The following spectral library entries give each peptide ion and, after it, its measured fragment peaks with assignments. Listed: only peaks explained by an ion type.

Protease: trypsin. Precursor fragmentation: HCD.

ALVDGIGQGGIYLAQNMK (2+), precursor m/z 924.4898
1279.646 | 100.0% [y12]; 591.292 | 68.0% [y5]; 1094.563 | 67.8% [y10]; 867.437 | 57.6% [y7]; 185.128 | 53.5% [b2]; 704.376 | 40.3% [y6]; 157.133 | 35.2% [a2]; 520.255 | 32.9% [y4]; 392.195 | 32.2% [y3]; 456.245 | 28.3% [b5]
1037.548 | 20.2% [y9]; 1262.624 | 18.4% [y12-17]; 272.124 | 18.4% [internal VDG]; 503.229 | 17.9% [y4-17]; 1564.779 | 17.4% [y15]; 541.331 | 16.0% [a6]; 1449.748 | 15.0% [y14]; 286.139 | 14.9% [internal DGI]; 1205.599 | 14.9% [y11-17]; 502.240 | 14.1% [y4-18]
1222.628 | 13.9% [y11]; 343.160 | 11.8% [internal DGIG]; 278.153 | 11.6% [y2]; 980.525 | 11.4% [y8]; 284.196 | 10.5% [b3]; 428.249 | 9.6% [a5]; 399.224 | 9.4% [b4]; 569.328 | 9.0% [b6]; 385.210 | 8.7% [internal LVDG]; 143.118 | 8.6% [internal GI-28]
1392.745 | 7.7% [y13]; 375.168 | 7.3% [y3-17]; 147.112 | 7.3% [y1]; 574.266 | 7.1% [y5-17]; 438.232 | 6.6% [b5-18]; 171.113 | 6.6% [internal GI]; 215.102 | 6.0% [internal VD]; 314.144 | 6.0% [internal AQN]; 243.109 | 5.8% [internal QN]; 228.134 | 5.3% [internal GIG]
Match confidence: 0.99

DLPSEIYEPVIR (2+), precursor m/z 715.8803
776.430 | 100.0% [y6]; 1105.587 | 57.7% [y9]; 484.324 | 52.9% [y4]; 889.514 | 52.4% [y7]; 314.135 | 46.7% [internal PSE]; 1018.556 | 38.0% [y8]; 201.123 | 33.4% [a2]; 296.124 | 32.0% [internal PSE-18]; 613.366 | 28.1% [y5]; 1202.641 | 24.8% [y10]
185.092 | 22.4% [internal PS]; 602.325 | 21.9% [y10(2+) isotope]; 601.826 | 20.1% [y10(2+)]; 427.219 | 18.0% [internal LPSE]; 157.097 | 12.5% [internal PS-28]; 167.082 | 12.4% [internal PS-18]; 175.119 | 12.0% [y1]; 229.119 | 8.0% [b2]; 467.298 | 7.6% [y4-17]; 330.166 | 6.3% [internal SEI]
1087.582 | 6.0% [y9-18]; 590.285 | 4.7% [internal PSEIY]; 271.177 | 4.3% [y2-17]; 524.235 | 4.2% [b5-18]; 293.112 | 4.1% [internal YE]; 719.323 | 2.6% [internal PSEIYE]; 197.129 | 2.5% [internal PV]; 1000.537 | 2.5% [y8-18]; 217.082 | 2.3% [internal SE]; 542.245 | 2.0% [b5]
288.203 | 1.9% [y2]; 326.172 | 1.8% [b3]; 758.412 | 1.6% [y6-18]; 169.133 | 1.5% [internal PV-28]; 312.157 | 1.5% [internal SEI-18]; 595.362 | 1.4% [y5-18]
Match confidence: 0.99

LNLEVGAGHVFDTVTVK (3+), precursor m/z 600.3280
228.134 | 100.0% [b2]; 665.864 | 53.8% [y13(2+) isotope]; 615.828 | 44.1% [y12(2+)]; 183.113 | 42.0% [internal TV-18]; 809.441 | 39.3% [y7]; 908.507 | 35.2% [y8]; 211.108 | 34.6% [b2-17]; 665.361 | 34.1% [y13(2+)]; 787.423 | 33.3% [y15(2+) 2nd isotope]; 147.113 | 32.4% [y1]
243.133 | 29.8% [internal LE]; 200.139 | 25.9% [a2]; 347.229 | 25.6% [y3]; 547.342 | 20.7% [y5]; 786.926 | 20.4% [y15(2+) isotope]; 246.181 | 19.8% [y2]; 201.124 | 19.7% [internal TV]; 721.376 | 18.0% [y14-17(2+)]; 357.178 | 17.5% [internal NLE]; 1102.585 | 16.6% [y10]
729.883 | 16.2% [y14(2+)]; 215.139 | 15.8% [y4-17(2+)]; 662.368 | 14.0% [y6]; 523.285 | 13.4% [y9(2+)]; 1230.656 | 13.1% [y12]; 720.880 | 12.1% [y14-18(2+)]; 843.949 | 11.8% [y16(2+) isotope]; 341.218 | 11.4% [b3]; 786.420 | 11.0% [y15(2+)]; 843.447 | 9.3% [y16(2+)]
195.087 | 8.3% [internal GH]; 1045.566 | 8.1% [y9]; 453.237 | 7.9% [b4-17]; 323.146 | 7.9% [internal GAGH]; 551.800 | 7.7% [y10(2+)]; 1329.725 | 4.6% [y13]
Match confidence: 0.99